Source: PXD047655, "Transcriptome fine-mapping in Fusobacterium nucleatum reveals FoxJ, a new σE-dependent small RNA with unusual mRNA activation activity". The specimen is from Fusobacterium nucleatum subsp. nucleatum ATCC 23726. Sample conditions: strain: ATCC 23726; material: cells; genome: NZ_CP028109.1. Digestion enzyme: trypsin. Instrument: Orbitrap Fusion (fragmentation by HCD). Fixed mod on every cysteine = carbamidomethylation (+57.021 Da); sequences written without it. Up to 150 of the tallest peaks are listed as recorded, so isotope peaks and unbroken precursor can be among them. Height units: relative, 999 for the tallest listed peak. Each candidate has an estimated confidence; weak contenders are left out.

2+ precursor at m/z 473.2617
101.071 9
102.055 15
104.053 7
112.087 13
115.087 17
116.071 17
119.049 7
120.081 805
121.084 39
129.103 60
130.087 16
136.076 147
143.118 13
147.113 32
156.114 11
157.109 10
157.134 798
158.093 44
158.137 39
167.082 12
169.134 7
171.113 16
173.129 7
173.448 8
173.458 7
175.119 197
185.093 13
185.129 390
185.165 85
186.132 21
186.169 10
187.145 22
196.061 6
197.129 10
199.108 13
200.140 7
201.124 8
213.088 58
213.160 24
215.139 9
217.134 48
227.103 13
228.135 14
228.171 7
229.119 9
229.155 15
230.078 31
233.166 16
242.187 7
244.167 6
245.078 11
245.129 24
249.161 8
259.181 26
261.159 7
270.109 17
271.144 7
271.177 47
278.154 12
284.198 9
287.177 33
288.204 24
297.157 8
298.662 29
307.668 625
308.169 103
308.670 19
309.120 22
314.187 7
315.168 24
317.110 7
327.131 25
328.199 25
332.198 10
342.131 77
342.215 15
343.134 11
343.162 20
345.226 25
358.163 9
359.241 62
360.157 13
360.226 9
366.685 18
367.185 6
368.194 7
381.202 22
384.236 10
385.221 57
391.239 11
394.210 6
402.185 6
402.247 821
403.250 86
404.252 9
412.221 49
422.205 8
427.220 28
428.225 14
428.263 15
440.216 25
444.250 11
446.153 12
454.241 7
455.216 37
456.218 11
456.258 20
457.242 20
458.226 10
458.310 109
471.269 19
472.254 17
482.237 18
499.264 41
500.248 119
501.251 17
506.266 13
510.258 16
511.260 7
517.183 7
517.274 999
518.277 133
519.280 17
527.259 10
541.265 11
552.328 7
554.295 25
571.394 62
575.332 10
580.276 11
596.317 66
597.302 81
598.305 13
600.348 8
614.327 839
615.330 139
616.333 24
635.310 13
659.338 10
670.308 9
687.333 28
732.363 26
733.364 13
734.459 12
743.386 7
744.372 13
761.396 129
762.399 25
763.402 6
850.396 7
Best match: AIFPN(deam)GGLR, 99%
Modified residues: deamidation on N5
Chemical formula: C43H68N12O12
Monoisotopic mass: 944.5080 Da
Precursor mass error: +0.9 ppm
Share of listed intensity explained: 79%
Taxon: Fusobacterium nucleatum
Order taken from the database: A1-I2
Fragment annotation:
175.119	y1 +R
288.204	y2 +L
345.226	y3 +G
402.247	y4 +G
517.274	y5 +N(deam)
614.327	y6 +P
307.668	y6++
761.396	y7 +F
381.202	y7++
185.129	b2 +AI
332.198	b3 +F
157.109	y1-H2O
158.093	y1-NH3
271.177	y2-NH3
328.199	y3-NH3
384.236	y4-H2O
385.221	y4-NH3
500.248	y5-NH3
597.302	y6-NH3
744.372	y7-NH3
314.187	b3-H2O
157.134	a2
143.118	GL-CO internal
171.113	GL internal
185.093	PN(deam)-CO internal
213.088	PN(deam) internal
217.134	FP-CO internal
228.135	GGL internal
230.078	N(deam)GG internal
233.166	IF-CO internal
245.129	FP internal
261.159	IF internal
270.109	PN(deam)G internal
327.131	PN(deam)GG internal
343.162	N(deam)GGL internal
360.157	FPN(deam) internal
440.216	PN(deam)GGL internal
112.087	imm. R-NH3
120.081	imm. F
121.084	imm. F iso1
158.137	a2 iso1
186.132	b2 iso1
308.169	y6++ iso1
308.670	y6++ iso2
403.250	y4 iso1
404.252	y4 iso2
501.251	y5-NH3 iso1
518.277	y5 iso1
519.280	y5 iso2
598.305	y6-NH3 iso1
615.330	y6 iso1
616.333	y6 iso2
762.399	y7 iso1
763.402	y7 iso2